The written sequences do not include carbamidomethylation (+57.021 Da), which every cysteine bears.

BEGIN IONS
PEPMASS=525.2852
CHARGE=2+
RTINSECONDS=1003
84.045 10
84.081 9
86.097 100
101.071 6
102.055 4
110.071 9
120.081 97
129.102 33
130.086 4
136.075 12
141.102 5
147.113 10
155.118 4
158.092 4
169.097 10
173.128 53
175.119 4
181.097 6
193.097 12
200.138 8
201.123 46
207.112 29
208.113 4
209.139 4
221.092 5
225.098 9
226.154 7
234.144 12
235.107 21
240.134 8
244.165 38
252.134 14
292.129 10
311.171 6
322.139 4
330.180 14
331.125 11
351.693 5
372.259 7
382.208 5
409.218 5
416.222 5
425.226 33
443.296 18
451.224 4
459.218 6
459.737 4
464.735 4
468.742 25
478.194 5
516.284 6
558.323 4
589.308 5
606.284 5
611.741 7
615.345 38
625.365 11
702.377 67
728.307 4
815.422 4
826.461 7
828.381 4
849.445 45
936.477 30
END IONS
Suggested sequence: LSFSGDAKPK
Match probability: 99%
PTMs: none
Chemical formula: C47H76N12O15
Error: +0.5 ppm
Explained intensity: 78%
Backbone bonds with an ion: 9 of 9
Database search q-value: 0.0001
From protein: Dolichyl-diphosphooligosaccharide--protein glycosyltransferase subunit 2 (NEZAVI_LOCUS12781, A0A9P0HLS2)
Protein positions: 510-519
Protein's organism: Nezara viridula
Measured neutral mass: 1048.556 Da
Peak labels: 84.081 (K-NH3 immonium); 86.097 (L/I immonium); 120.081 (F immonium); 129.102 (y1-H2O); 130.086 (y1-NH3); 147.113 (y1); 173.128 (a2); 200.138 (int AK); 201.123 (b2); 207.112 (int SF-CO); 226.154 (y2-H2O); 235.107 (int SF); 244.165 (y2); 292.129 (int FSG); 322.139 (int SFS); 330.180 (b3-H2O); 331.125 (int SGDA); 351.693 (y7^2+); 372.259 (y3); 416.222 (y8-H2O^2+); 425.226 (y8^2+); 443.296 (y4); 459.737 (y9-H2O^2+); 468.742 (y9^2+); 516.284 (prec-H2O^2+); 558.323 (y5); 615.345 (y6); 702.377 (y7); 849.445 (y8); 936.477 (y9)

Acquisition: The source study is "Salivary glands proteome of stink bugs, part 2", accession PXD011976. Source organism: Nezara viridula. Recorded for this sample: material: salivary glands; sex and stage: mature female; extract: soluble protein extract, trypsin digest. The peptides result from digestion with trypsin. Acquired on Q Exactive Plus.